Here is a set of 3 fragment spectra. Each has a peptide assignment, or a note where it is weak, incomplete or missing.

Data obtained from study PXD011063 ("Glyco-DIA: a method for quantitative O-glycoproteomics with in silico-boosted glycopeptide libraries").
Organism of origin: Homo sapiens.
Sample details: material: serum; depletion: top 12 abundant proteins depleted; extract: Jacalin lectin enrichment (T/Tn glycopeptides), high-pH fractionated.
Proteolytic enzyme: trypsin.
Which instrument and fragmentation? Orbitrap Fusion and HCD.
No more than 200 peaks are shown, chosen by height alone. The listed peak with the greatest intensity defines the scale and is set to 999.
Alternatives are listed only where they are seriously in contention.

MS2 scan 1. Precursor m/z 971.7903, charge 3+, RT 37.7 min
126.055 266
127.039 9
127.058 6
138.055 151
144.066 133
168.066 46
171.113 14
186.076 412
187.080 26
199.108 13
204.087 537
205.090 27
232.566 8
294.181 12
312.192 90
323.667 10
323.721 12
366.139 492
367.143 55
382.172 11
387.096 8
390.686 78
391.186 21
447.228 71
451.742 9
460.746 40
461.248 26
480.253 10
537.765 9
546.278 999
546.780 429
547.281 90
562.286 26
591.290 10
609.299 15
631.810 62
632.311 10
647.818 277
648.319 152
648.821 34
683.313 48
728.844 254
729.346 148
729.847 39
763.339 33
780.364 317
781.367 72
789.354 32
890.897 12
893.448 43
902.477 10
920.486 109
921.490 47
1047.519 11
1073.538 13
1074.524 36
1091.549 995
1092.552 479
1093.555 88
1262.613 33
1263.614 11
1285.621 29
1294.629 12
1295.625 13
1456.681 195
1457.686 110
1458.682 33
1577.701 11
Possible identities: not identified

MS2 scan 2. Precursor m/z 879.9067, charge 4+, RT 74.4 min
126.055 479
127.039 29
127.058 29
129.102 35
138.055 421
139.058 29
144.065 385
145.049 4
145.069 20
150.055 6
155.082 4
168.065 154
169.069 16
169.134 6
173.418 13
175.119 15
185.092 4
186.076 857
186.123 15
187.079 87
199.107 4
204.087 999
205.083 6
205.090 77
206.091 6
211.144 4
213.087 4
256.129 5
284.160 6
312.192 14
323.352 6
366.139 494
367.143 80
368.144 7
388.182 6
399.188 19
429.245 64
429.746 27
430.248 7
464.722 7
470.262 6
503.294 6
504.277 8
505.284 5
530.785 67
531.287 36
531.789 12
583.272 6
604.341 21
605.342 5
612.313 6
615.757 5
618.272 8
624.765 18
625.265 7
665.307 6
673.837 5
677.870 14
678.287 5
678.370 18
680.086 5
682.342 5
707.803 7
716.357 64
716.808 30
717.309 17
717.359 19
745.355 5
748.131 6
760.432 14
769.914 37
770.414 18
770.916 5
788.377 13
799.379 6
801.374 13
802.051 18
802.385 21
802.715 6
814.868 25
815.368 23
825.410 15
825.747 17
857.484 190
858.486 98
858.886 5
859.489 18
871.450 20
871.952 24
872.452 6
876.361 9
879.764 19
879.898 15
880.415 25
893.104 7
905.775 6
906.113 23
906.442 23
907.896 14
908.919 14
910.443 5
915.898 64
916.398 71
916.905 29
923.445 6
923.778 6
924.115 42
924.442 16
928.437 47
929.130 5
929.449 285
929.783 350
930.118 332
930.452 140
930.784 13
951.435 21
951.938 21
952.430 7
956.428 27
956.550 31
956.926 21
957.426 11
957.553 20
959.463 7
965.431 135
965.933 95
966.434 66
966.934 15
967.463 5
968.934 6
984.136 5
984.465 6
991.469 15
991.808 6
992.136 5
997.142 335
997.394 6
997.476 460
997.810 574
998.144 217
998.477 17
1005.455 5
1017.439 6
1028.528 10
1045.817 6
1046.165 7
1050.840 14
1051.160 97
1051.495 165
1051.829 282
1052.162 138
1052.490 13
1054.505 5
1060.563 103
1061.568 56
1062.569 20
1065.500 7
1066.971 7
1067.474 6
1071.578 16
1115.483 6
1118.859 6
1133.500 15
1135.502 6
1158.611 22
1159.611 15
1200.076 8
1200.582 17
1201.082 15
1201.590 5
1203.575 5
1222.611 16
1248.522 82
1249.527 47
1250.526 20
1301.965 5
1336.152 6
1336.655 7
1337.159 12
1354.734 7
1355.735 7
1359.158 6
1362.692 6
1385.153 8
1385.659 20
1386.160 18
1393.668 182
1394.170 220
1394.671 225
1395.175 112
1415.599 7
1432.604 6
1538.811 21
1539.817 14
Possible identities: {"DSGKTEEEKEDPSPVSDVPGVTQLSR with O-linked sugar of composition HexNAc2Hex2 (+730.264 Da); the site is not settled": "probable, 90%"}
Ions assigned: y1 (175.119) | y5 (604.341) | y7 (760.432) | y8 (857.484) | y8++ (429.245) | y9 (956.550) | y10 (1071.578) | y11 (1158.611) | y13++ (677.870) | y15 (1538.811) | y15++ (769.914) | b10 (1133.500) | b11 (1248.522) | b11++ (624.765) | b13++ (716.808) | b15++ (814.868) | b17++ (915.898) | b18++ (965.431) | b18-H2O++ (956.428) | HexNAc fragment (138.055) | HexNAc fragment (144.065) | HexNAc-2H2O (168.065) | HexNAc-H2O (186.076) | HexNAc (204.087) | HexHexNAc (366.139) | Y0+++ (929.449) | Y1+++ (997.142) | Y0++ (1393.668) | int. PG (155.082) | int. PS (185.092) | int. GK (186.123) | int. DP (213.087) | int. SPV (284.160) | int. PVSD (399.188) | int. PSPVSD (583.272) | HexNAc fragment isotope (139.058) | HexNAc fragment isotope (145.069) | HexNAc-2H2O isotope (169.069) | HexNAc-H2O isotope (187.079) | HexNAc isotope (205.090) | HexNAc 2nd isotope (206.091) | HexHexNAc isotope (367.143) | HexHexNAc 2nd isotope (368.144) | y8++ isotope (429.746) | y8++ 2nd isotope (430.248) | y5 isotope (605.342) | b11++ isotope (625.265) | y13++ isotope (678.370) | b13++ isotope (717.309) | y15++ isotope (770.414) | y15++ 2nd isotope (770.916) | b15++ isotope (815.368) | y8 isotope (858.486) | y8 2nd isotope (859.489) | b17++ isotope (916.398) | b17++ 2nd isotope (916.905) | Y0+++ isotope (929.783) | Y0+++ 2nd isotope (930.118) | Y0+++ 3rd isotope (930.452) | b18-H2O++ isotope (956.926) | b18-H2O++ 2nd isotope (957.426) | y9 isotope (957.553) | b18++ isotope (965.933) | b18++ 2nd isotope (966.434) | b18++ 3rd isotope (966.934) | Y1+++ isotope (997.476) | Y1+++ 2nd isotope (997.810) | Y1+++ 3rd isotope (998.144) | y11 isotope (1159.611) | b11 isotope (1249.527) | b11 2nd isotope (1250.526) | Y0++ isotope (1394.170) | Y0++ 2nd isotope (1394.671) | Y0++ 3rd isotope (1395.175) | y15 isotope (1539.817)

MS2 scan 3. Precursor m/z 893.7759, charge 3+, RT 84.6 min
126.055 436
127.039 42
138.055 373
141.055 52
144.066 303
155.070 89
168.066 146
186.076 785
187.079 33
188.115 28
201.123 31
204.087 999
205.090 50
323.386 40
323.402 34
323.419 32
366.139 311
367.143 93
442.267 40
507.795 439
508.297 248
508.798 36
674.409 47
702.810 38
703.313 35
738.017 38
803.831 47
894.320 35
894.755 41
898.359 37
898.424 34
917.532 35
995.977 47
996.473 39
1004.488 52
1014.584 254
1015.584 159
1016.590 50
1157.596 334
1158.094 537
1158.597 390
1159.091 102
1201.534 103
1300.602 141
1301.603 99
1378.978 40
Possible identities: not identified